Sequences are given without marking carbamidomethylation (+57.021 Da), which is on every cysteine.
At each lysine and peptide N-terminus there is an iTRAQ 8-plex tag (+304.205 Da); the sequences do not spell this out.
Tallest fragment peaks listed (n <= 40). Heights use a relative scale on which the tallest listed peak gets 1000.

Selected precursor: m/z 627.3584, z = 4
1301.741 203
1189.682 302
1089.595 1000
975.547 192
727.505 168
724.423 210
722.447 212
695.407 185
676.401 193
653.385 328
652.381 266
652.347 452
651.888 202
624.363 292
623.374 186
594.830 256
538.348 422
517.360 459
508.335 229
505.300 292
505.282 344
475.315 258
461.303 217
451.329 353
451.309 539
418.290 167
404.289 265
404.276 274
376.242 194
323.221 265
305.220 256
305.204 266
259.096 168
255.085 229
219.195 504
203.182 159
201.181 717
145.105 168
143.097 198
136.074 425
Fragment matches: y1 451.329, b2 505.300, a3 624.363, b3 652.381, y2 508.335, y4 722.447, b1 376.242, y3 623.374
Leading candidate: AEFPIFDKVEVN[Deamidated]GK, 30%

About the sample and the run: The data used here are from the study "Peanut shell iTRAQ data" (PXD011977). Species: Arachis hypogaea. Conditions of this sample: run type: fraction series; material: shell; extract: high-pH reversed-phase peptide fraction; itraq channels: mixed treatment conditions. Protein digestion was performed with trypsin. The experiment used TripleTOF 5600 as its mass spectrometer.